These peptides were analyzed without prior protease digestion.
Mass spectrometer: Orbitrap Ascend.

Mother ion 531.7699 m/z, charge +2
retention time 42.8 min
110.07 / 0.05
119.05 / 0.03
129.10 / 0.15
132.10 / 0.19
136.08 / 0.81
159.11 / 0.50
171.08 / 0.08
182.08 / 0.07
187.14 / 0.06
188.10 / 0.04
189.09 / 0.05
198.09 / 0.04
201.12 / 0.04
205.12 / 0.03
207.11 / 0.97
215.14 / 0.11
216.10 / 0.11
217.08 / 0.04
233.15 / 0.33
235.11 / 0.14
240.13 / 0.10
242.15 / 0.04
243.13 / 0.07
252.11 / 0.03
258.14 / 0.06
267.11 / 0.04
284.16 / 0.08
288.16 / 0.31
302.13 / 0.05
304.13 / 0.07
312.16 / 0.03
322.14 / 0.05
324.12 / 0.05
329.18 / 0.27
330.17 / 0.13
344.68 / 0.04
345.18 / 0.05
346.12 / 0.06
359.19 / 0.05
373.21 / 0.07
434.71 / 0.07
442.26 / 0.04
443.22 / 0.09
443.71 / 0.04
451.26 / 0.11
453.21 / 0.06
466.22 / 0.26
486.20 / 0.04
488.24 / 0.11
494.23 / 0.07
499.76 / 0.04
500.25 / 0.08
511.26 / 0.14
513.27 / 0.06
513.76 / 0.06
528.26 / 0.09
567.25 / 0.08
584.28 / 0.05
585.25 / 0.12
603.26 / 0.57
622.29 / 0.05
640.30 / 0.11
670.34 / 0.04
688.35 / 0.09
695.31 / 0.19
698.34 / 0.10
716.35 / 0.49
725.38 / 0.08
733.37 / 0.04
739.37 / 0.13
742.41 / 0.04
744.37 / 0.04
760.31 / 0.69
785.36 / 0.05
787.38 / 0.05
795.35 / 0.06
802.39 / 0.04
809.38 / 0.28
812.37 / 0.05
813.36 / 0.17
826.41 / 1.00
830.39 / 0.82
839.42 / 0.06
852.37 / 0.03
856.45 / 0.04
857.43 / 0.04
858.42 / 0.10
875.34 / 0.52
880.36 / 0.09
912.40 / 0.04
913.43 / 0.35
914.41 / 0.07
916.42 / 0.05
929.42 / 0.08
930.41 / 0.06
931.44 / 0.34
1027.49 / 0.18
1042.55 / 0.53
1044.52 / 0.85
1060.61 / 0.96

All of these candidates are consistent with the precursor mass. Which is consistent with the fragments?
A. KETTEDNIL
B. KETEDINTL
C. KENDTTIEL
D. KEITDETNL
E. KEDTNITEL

B, namely KETEDINTL.

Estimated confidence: 99%
Peaks accounted for: 132.10 y(1), 215.14 y(2)-H2O, 233.15 y(2), 240.13 b(2)-H2O, 258.14 b(2), 302.13 b(5)^2+, 329.18 y(3)-H2O, 330.17 y(3)-NH3, 346.12 internal TED, 359.19 b(3), 442.26 y(4)-H2O, 466.22 b(8)^2+, 488.24 b(4), 585.25 b(5)-H2O, 603.26 b(5), 688.35 a(6), 698.34 b(6)-H2O, 716.35 b(6), 787.38 y(7)-H2O, 812.37 b(7)-H2O, 813.36 b(7)-NH3, 830.39 b(7), 913.43 b(8)-H2O, 914.41 b(8)-NH3, 916.42 y(8)-H2O, 931.44 b(8)